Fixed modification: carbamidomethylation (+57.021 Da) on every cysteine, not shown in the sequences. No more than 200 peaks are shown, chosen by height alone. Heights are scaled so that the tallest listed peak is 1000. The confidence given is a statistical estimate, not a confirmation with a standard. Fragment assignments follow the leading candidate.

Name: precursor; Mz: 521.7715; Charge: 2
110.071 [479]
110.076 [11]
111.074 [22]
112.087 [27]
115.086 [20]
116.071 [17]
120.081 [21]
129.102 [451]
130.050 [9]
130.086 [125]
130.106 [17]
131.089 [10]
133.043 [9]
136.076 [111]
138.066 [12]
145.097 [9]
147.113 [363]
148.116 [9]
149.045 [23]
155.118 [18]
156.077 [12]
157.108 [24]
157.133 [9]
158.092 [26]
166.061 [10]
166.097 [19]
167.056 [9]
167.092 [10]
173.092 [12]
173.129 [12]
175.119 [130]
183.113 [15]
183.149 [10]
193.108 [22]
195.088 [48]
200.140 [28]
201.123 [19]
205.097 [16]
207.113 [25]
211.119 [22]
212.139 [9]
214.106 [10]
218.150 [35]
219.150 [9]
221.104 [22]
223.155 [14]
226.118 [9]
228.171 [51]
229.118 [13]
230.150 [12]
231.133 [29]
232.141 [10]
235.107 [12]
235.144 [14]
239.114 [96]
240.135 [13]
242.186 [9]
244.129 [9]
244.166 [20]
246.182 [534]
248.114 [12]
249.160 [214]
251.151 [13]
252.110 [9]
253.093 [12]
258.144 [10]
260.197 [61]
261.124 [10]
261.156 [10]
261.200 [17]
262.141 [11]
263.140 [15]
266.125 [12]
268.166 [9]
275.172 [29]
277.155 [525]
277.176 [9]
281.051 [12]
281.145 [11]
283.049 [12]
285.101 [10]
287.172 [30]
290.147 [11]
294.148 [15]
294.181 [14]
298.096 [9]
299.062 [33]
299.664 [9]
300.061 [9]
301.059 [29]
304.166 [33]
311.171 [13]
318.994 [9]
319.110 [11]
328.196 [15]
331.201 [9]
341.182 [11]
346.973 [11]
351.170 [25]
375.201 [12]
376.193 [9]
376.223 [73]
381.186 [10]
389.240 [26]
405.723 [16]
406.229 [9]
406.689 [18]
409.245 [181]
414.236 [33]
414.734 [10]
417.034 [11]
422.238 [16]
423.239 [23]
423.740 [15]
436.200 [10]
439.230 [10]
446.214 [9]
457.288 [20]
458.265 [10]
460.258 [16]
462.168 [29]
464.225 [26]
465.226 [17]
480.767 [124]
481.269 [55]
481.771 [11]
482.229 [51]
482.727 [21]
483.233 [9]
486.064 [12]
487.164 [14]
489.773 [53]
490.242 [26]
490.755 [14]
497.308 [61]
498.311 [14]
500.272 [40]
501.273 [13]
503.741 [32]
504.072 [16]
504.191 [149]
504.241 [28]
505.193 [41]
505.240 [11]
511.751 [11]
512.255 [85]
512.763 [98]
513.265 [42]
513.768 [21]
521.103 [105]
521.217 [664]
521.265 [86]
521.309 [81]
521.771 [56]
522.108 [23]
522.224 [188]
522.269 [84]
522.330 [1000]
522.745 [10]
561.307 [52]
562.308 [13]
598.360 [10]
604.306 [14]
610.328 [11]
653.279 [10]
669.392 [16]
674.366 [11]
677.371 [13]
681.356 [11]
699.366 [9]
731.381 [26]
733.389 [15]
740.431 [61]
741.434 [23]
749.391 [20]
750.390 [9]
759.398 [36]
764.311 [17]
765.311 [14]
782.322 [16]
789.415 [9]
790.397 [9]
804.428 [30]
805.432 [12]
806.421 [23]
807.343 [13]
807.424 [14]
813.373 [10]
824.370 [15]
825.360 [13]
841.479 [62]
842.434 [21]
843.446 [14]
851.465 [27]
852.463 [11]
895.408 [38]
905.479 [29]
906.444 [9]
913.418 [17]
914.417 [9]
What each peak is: 110.071 Imm-H, 129.102 y1-H2O, 147.113 y1, 130.086 y1-NH3, 512.763 precursor-H2O(2+), 239.114 b2, 841.479 y9-CH4SO, 740.431 y8-CH4SO, 497.308 y5-CH4SO, 521.771 precursor(2+), 489.773 precursor-CH4SO(2+), 561.307 y5, 513.265 precursor-H2O(2+) M+1, 287.172 y3-CH4SO, 804.428 y8, 905.479 y9, 464.225 b5-H2O, 731.381 b8-H2O, 351.170 y3, 741.434 y8-CH4SO M+1, 211.119 a2, 221.104 b2-H2O, 111.074 Imm-H M+1, 513.768 precursor-H2O(2+) M+2, 749.391 b8, 465.226 b5-H2O M+1, 130.106 y1-H2O M+1, 669.392 y7-CH4SO, 733.389 y7, 294.148 y2, 498.311 y5-CH4SO M+1, 562.308 y5 M+1, 375.201 b8(2+), 805.432 y8 M+1, 230.150 y2-CH4SO, 674.366 b7-H2O, 341.182 int AATP, 281.145 b6-H2O(2+), 290.147 b6(2+), 381.186 b4, 131.089 y1-NH3 M+1, 598.360 y6-CH4SO, 226.118 int TAA-H2O, 244.129 int TAA, 268.166 int PLG, 148.116 y1 M+1, 750.390 b8 M+1
Putative peptide: HTAATPLGM[Oxidation]K
Posterior probability: 99%
Also possible: -
Modifications: oxidation on M9; Formula: C44H75N13O14S; Intensity explained: 28%; Bonds covered: 9 of 9

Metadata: Digestion of the proteins employed trypsin. Data were collected with HCD fragmentation on Orbitrap Exploris 480.